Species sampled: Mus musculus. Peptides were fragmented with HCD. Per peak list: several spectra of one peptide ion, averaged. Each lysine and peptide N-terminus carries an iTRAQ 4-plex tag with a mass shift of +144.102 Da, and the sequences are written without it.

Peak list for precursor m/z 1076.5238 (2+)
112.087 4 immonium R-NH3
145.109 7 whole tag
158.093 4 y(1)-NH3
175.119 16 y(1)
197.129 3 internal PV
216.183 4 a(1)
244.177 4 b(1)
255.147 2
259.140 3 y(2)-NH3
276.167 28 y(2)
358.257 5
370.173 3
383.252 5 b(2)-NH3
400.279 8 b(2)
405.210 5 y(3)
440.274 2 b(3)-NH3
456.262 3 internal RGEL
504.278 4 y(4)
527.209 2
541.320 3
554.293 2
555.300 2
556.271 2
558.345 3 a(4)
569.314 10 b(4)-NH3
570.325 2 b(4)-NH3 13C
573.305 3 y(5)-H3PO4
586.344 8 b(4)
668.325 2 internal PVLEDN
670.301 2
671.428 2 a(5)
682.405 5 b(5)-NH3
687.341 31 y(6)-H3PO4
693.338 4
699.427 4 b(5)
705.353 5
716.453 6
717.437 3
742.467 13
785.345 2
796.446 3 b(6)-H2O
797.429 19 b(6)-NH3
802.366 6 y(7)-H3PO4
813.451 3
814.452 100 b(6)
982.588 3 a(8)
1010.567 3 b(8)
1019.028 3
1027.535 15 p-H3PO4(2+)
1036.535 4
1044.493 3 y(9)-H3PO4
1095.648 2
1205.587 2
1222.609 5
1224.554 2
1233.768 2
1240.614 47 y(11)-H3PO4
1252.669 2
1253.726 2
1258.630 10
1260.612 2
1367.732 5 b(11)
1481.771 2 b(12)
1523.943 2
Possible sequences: {"VRGELDPVLEDNS[Phospho]VETR": "secure"}
Elemental formula: C84[13C]3H147N25[15N]O35P; Intensity explained: 80%; From protein: Latent-transforming growth factor beta-binding protein 2 (Ltbp2, O08999); Residues: 479-495; Residues whose order the peaks leave open: G3-E4, P7-V8, L9-D11